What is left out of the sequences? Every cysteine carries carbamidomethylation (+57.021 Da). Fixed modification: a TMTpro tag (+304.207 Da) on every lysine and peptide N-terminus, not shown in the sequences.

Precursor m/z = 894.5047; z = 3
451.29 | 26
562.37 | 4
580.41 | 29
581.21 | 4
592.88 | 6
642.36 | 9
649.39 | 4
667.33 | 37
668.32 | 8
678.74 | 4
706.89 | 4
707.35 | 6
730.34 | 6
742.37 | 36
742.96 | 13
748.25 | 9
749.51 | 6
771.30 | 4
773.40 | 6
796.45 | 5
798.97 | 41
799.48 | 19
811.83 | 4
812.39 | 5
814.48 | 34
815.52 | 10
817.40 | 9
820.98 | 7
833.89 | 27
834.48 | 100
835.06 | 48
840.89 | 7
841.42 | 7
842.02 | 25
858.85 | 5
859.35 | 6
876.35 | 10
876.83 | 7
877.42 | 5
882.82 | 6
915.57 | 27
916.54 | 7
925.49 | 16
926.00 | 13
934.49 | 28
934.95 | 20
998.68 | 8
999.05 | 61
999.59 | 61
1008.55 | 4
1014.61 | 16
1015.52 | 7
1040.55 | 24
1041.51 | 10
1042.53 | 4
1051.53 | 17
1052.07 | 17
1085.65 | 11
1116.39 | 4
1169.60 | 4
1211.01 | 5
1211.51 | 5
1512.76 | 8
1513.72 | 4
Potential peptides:
  AAVEAAPAAGAVEALAVTFSEK: 0.90
Modifications: only the fixed ones; Chemical formula: C108[13C]14H199N25[15N]4O37; Calculated mass: 2680.4933 Da; Explained intensity: 57%; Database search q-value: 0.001; Source protein: Electron transfer flavoprotein, alpha subunit (KY5_0896c, A0A291Q368); Position in protein: 156-177; Species: Streptomyces formicae; Neutral mass: 2680.492 Da
Peak identities: 451.29 is y1+ | 562.37 is y2-H2O+ | 580.41 is y2+ | 581.21 is y2+ 13C | 592.88 is b11++ | 642.36 is b12++ | 649.39 is y3-H2O+ | 667.33 is y3+ | 668.32 is y3+ 13C | 706.89 is b13++ | 742.37 is b14++ | 749.51 is y11++ | 796.45 is y4-H2O+ | 798.97 is b15++ | 814.48 is y4+ | 815.52 is y4+ 13C | 817.40 is b6+ | 834.48 is b16++ | 915.57 is y5+ | 916.54 is y5+ 13C | 925.49 is b18-H2O++ | 934.49 is b18++ | 999.05 is b19-H2O++ | 1014.61 is y6+ | 1015.52 is y6+ 13C | 1051.53 is b20++ | 1085.65 is y7+

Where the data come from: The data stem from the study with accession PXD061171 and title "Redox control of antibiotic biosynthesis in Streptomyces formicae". The sample was taken from Streptomyces formicae. Conditions of this sample: material: whole-cell biomass; medium: SFM agar; time: 5 days growth. Digest: trypsin. For these measurements the instrument was Orbitrap Eclipse and fragmentation was done by CID. Expect fragment mass errors of up to 0.5 m/z.